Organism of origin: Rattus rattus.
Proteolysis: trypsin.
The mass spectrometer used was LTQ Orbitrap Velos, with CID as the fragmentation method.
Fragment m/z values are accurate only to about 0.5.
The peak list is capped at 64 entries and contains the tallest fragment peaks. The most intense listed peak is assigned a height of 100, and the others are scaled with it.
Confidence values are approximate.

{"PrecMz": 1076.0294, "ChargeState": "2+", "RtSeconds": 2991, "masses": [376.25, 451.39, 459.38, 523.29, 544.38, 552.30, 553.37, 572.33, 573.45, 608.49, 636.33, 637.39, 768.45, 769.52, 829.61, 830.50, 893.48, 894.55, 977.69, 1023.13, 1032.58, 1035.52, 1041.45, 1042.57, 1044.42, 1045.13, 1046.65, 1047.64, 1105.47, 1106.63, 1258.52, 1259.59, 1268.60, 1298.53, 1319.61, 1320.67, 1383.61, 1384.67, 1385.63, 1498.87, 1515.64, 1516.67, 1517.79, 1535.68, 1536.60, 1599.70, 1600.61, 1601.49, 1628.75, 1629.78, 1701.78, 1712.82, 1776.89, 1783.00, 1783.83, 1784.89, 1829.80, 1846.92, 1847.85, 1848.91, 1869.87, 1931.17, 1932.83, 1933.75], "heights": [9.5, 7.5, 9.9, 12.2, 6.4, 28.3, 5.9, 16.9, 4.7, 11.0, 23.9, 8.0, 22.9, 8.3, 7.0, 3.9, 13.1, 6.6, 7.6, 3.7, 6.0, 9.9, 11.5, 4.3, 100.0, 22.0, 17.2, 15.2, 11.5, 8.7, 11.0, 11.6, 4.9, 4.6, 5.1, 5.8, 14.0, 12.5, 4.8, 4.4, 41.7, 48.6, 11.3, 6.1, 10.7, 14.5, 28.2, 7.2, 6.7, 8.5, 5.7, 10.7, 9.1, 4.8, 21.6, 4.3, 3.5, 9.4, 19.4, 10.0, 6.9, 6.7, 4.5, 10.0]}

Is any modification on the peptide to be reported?
Yes, it bears an iTRAQ 8-plex tag on the N-terminus, oxidation on M2, carbamidomethylation on C5 and an iTRAQ 8-plex tag on K13.

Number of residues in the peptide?
Peptide length = 13 residues.

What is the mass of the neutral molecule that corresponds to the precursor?
By the relation M = (m/z − 1.00728) × 2, M is 2150.044 Da.

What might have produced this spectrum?
(+304.21)-AM(+15.99)LPC(+57.02)PDYDTDTK(+304.21)
Confidence in the match: 99%
Alternatives: none close

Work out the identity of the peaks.
b1 at 376.25; y1 at 451.39; b2 at 523.29; y2 at 552.30; y2 isotope at 553.37; y7-H2O++ at 572.33; a3 at 608.49; b3 at 636.33; b3 isotope at 637.39; y4 at 768.45; y4 isotope at 769.52; b5 at 893.48; b5 isotope at 894.55; y6 at 1046.65; b7 at 1105.47; b7 isotope at 1106.63; y8 at 1258.52; b8 at 1268.60; b9 at 1383.61; b9 isotope at 1384.67; y10 at 1515.64; y10 isotope at 1516.67; b11 at 1599.70; y11 at 1628.75

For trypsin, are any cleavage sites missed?
Zero missed sites.

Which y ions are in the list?
y1, y2, y4, y6, y8, y10 and y11.

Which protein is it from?
Activating signal cointegrator 1 complex subunit 3 (Ascc3, F1LPQ2, Rattus norvegicus), residues 1902 to 1914.